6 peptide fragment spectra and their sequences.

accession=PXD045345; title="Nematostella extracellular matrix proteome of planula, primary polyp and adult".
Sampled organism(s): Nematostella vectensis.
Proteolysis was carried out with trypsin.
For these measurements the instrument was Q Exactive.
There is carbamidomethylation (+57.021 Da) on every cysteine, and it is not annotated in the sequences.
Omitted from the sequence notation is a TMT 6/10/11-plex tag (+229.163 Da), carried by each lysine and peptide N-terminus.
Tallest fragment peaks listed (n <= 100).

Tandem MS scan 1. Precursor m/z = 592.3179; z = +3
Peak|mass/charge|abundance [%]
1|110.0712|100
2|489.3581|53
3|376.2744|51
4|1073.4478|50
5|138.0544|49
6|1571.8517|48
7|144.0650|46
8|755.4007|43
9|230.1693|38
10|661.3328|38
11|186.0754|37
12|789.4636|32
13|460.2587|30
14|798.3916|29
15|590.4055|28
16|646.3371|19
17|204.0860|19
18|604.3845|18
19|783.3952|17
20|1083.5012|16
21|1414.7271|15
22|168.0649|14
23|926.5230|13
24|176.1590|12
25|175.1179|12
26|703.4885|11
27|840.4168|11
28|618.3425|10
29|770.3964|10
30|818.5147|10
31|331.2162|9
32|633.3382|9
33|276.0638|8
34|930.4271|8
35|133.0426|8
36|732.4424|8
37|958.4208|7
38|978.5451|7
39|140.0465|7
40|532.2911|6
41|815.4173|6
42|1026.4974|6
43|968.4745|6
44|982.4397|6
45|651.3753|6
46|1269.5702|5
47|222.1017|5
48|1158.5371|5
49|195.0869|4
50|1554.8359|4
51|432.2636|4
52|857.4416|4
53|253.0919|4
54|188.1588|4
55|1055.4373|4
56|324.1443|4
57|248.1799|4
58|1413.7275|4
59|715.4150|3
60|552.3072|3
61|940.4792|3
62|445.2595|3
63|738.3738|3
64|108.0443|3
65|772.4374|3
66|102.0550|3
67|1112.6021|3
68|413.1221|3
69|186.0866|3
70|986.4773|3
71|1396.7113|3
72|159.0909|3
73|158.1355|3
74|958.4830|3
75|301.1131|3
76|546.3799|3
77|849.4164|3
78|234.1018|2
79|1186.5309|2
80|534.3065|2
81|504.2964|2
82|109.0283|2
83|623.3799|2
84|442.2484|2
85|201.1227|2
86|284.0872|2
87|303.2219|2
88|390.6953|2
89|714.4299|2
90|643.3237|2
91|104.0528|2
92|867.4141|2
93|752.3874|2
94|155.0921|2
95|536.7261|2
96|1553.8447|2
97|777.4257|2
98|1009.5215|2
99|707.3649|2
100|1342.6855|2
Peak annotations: 376.27 y(1) +K | 489.36 y(2) +L | 604.38 y(3) +D | 732.44 y(4) +Q | 789.46 y(5) +G | 926.52 y(6) +H | 1112.60 y(7) +W | 331.22 b(1) +T | 460.26 b(2) +E | 646.34 b(3) +W | 783.40 b(4) +H | 840.42 b(5) +G | 968.47 b(6) +Q | 1083.50 b(7) +D | 714.43 y(4)-H2O | 715.42 y(4)-NH3 | 772.44 y(5)-NH3 | 442.25 b(2)-H2O | 303.22 a(1) | 432.26 a(2) | 618.34 a(3) | 755.40 a(4) | 940.48 a(6) | 138.05 HexNAc fragment oxonium | 144.07 HexNAc fragment oxonium | 168.06 HexNAc-2H2O oxonium | 186.08 HexNAc-H2O oxonium | 204.09 HexNAc oxonium | 1571.85 Y0 | 186.09 int GQ | 195.09 int HG | 301.11 int GQD | 324.14 int WH | 102.06 imm. E | 110.07 imm. H | 159.09 imm. W | 230.17 cleaved tag
Candidate: T(+203.08)EWHGQDLK, 0.90
Error: +0.9 ppm
Share of listed intensity explained: 64%
Source protein: Uncharacterized protein (NEMVEDRAFT_v1g214960, A7SNH9)
Position in protein: 222-230

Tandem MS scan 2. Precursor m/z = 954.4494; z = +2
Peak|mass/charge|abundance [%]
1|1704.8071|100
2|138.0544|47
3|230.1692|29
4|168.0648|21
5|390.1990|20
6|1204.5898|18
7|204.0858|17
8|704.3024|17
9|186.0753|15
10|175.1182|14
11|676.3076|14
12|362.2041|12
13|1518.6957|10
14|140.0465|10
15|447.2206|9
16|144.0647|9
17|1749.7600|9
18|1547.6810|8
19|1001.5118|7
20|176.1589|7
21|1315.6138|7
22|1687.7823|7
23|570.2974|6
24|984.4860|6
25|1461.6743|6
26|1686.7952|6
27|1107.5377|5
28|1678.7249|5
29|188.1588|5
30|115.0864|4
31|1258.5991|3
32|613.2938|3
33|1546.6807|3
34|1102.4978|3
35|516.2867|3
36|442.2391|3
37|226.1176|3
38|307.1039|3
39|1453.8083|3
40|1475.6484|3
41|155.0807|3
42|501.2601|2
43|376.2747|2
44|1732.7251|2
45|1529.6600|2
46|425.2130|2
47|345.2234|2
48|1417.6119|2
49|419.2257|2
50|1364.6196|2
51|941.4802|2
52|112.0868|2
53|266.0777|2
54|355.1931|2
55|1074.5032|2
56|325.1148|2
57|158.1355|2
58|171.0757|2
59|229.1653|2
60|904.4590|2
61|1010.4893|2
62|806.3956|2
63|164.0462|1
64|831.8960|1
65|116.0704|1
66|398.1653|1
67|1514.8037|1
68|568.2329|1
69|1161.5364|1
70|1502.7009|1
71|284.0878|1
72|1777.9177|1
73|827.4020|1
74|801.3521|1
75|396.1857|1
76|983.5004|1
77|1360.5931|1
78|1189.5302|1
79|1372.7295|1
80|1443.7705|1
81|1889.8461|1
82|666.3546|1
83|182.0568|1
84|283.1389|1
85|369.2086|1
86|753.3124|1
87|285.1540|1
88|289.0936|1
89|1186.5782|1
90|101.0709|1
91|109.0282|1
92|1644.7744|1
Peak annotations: 175.12 y(1) +R | 345.22 y(3) +GI | 516.29 y(5) +GN | 904.46 y(9) | 1001.51 y(10) +P | 501.26 y(10)++ | 1161.54 y(11) +C | 1258.60 y(12) +P | 1315.61 y(13) +G | 390.20 b(1) +C | 447.22 b(2) +G | 704.30 b(4) +PC | 801.35 b(5) +P | 1102.50 b(8) +PGF | 1189.53 b(9) +S | 1360.59 b(11) +GN | 1417.61 b(12) +G | 442.24 y(4)-NH3 | 983.50 y(10)-H2O | 984.49 y(10)-NH3 | 362.20 a(1) | 419.23 a(2) | 676.31 a(4) | 1074.50 a(8) | 138.05 HexNAc fragment oxonium | 144.06 HexNAc fragment oxonium | 168.06 HexNAc-2H2O oxonium | 186.08 HexNAc-H2O oxonium | 204.09 HexNAc oxonium | 1704.81 Y0 | 155.08 int GP | 285.15 int NGI | 112.09 imm. R-NH3 | 230.17 cleaved tag
Candidate: CGPCPPGFS(+203.08)GNGIR, 0.90
Error: -1.4 ppm
Share of listed intensity explained: 68%

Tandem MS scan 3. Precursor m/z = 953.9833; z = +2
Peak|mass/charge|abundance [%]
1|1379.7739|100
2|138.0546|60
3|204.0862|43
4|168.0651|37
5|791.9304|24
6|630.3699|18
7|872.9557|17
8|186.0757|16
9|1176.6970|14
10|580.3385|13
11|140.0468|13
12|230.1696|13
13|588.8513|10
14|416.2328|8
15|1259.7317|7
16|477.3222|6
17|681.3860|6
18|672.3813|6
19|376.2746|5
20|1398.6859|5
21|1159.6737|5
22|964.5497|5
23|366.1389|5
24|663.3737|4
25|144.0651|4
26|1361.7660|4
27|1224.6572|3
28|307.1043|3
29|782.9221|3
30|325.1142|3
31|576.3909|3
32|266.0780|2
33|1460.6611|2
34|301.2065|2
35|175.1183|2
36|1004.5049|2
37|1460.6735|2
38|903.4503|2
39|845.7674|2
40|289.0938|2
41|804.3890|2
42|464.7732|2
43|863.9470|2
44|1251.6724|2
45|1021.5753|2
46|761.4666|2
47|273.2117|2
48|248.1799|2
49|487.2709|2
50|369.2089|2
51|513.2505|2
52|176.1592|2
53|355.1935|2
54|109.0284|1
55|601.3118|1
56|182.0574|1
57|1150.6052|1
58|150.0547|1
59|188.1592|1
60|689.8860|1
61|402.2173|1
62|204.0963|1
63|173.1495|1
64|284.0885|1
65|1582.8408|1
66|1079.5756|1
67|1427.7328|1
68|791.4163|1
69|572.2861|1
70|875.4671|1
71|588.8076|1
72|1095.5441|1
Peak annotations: 376.27 y(1) +K | 477.32 y(2) +T | 576.39 y(3) +V | 761.47 y(5) +AN | 301.21 b(1) +A | 416.23 b(2) +D | 487.27 b(3) +A | 601.31 b(4) +N | 273.21 a(1) | 138.05 HexNAc fragment oxonium | 144.07 HexNAc fragment oxonium | 168.07 HexNAc-2H2O oxonium | 186.08 HexNAc-H2O oxonium | 204.09 HexNAc oxonium | 366.14 HexHexNAc oxonium | 588.85 Y0++ | 791.93 Y2++ | 872.96 Y3++ | 1176.70 Y0 | 1379.77 Y1 | 1582.84 Y2 | 230.17 cleaved tag
Candidate: ADAN(+730.26)VTK, 0.90
Error: -2.1 ppm
Share of listed intensity explained: 71%
Source protein: Vitellogenin (NEMVEDRAFT_v1g205229, A7S177)
Position in protein: 248-254

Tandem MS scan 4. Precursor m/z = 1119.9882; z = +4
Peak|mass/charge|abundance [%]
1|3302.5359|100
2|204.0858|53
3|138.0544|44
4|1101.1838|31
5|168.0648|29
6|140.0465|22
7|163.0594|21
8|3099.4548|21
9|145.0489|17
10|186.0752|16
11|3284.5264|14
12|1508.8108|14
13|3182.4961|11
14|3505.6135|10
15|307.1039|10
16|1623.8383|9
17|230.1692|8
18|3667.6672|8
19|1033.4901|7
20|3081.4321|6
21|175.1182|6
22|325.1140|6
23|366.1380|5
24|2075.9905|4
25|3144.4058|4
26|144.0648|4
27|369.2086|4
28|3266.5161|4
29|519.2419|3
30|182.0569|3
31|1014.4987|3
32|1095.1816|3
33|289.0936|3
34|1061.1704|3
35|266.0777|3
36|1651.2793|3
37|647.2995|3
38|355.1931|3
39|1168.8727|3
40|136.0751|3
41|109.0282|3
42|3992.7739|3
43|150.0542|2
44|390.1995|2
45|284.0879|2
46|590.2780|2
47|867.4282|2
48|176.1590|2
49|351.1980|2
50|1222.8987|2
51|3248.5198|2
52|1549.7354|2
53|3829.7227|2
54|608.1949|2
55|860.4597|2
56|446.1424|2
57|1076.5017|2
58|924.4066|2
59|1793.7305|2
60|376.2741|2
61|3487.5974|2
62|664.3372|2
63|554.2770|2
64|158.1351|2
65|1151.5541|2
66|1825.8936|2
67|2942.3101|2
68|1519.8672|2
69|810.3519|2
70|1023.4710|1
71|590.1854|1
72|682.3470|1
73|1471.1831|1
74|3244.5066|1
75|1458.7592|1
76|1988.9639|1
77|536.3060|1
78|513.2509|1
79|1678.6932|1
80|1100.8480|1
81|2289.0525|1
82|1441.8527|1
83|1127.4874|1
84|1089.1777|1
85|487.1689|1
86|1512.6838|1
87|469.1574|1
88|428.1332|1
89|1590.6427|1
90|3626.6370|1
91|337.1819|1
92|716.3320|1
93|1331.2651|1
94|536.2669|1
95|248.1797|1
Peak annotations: 175.12 y(1) +R | 682.35 y(6) | 867.43 y(8) +GQ | 1014.50 y(9) +F | 1151.55 y(10) +H | 1508.81 y(11) +K | 1623.84 y(12) +D | 1825.89 y(14) +SD | 1988.96 y(15) +Y | 2075.99 y(16) +S | 390.20 b(1) +C | 519.24 b(2) +E | 590.28 b(3) +A | 647.30 b(4) +G | 924.41 b(6) +YN | 1023.47 b(7) +V | 1590.64 b(12) | 2289.05 b(16) | 664.34 y(6)-H2O | 138.05 HexNAc fragment oxonium | 144.06 HexNAc fragment oxonium | 168.06 HexNAc-2H2O oxonium | 186.08 HexNAc-H2O oxonium | 204.09 HexNAc oxonium | 366.14 HexHexNAc oxonium | 1033.49 Y0+++ | 1101.18 Y1+++ | 1168.87 Y2+++ | 1222.90 Y3+++ | 1549.74 Y0++ | 1651.28 Y1++ | 136.08 imm. Y | 230.17 cleaved tag
Candidate: CEAGYN(+1378.48)VSYSDDKHFGQSAYSVR, 0.90
Error: -2.8 ppm
Share of listed intensity explained: 44%
Source protein: Peptidase C1A papain C-terminal domain-containing protein (NEMVEDRAFT_v1g191860, A7SNX0)
Position in protein: 134-156

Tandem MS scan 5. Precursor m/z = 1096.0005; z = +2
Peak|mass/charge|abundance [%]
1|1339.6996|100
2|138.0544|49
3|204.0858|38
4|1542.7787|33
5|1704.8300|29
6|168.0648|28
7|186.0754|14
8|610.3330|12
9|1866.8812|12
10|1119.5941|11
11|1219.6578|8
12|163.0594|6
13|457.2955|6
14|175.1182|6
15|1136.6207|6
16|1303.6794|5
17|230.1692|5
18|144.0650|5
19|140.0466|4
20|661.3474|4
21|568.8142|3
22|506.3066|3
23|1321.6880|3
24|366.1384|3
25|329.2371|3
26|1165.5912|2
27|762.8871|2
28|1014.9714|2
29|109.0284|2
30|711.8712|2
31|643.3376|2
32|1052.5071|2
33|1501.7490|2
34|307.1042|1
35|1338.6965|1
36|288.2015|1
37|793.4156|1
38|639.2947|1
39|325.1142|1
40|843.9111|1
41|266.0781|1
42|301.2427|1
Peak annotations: 175.12 y(1) +R | 288.20 y(2) +I | 506.31 y(4) +FA | 793.42 y(7) +GTE | 138.05 HexNAc fragment oxonium | 144.07 HexNAc fragment oxonium | 168.06 HexNAc-2H2O oxonium | 186.08 HexNAc-H2O oxonium | 204.09 HexNAc oxonium | 366.14 HexHexNAc oxonium | 568.81 Y0++ | 1014.97 Y5++ | 1136.62 Y0 | 1339.70 Y1 | 1542.78 Y2 | 1704.83 Y3 | 1866.88 Y4 | 230.17 cleaved tag
Candidate: N(+1054.37)GTEFAIR, 0.90
Error: -1.1 ppm
Share of listed intensity explained: 80%
Source protein: Peptidase A1 domain-containing protein (NEMVEDRAFT_v1g81470, A7RH56)
Position in protein: 106-113

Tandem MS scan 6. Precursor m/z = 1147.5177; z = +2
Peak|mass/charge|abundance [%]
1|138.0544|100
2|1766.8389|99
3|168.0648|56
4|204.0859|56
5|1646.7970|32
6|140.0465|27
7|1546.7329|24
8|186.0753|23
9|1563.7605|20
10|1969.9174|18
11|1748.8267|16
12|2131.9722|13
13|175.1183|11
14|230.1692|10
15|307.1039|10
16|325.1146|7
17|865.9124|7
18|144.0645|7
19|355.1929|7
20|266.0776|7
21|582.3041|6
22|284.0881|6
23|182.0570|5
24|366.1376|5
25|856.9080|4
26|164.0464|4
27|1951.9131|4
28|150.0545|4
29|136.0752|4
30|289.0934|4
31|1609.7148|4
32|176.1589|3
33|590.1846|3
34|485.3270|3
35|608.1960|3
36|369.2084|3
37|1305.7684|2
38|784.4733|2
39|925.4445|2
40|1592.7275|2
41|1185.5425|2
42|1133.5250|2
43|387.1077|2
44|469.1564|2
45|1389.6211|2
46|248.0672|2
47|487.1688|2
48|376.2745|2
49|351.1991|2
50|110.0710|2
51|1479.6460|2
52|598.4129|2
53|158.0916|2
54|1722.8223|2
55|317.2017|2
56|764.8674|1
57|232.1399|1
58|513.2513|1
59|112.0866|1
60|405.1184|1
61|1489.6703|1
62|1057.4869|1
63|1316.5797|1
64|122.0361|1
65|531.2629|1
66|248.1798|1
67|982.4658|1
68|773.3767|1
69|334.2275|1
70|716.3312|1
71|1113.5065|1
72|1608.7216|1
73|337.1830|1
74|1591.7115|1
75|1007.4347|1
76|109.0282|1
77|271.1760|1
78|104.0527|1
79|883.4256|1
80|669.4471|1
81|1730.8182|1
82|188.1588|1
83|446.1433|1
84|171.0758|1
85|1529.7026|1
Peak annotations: 175.12 y(1) +R | 582.30 y(4) +MYL | 1133.53 y(9) | 317.20 b(1) +S | 982.47 b(7) | 1113.51 b(8) +M | 158.09 y(1)-NH3 | 271.18 y(2)-NH3 | 138.05 HexNAc fragment oxonium | 144.06 HexNAc fragment oxonium | 168.06 HexNAc-2H2O oxonium | 186.08 HexNAc-H2O oxonium | 204.09 HexNAc oxonium | 366.14 HexHexNAc oxonium | 1563.76 Y0 | 1766.84 Y1 | 1969.92 Y2 | 2131.97 Y3 | 104.05 imm. M | 112.09 imm. R-NH3 | 136.08 imm. Y | 230.17 cleaved tag
Candidate: SN(+730.26)FSSTEMYLR, 0.90
Error: -1.6 ppm
Share of listed intensity explained: 64%
Source protein: Acid phosphatase (NEMVEDRAFT_v1g239170, A7RLP2)
Position in protein: 145-155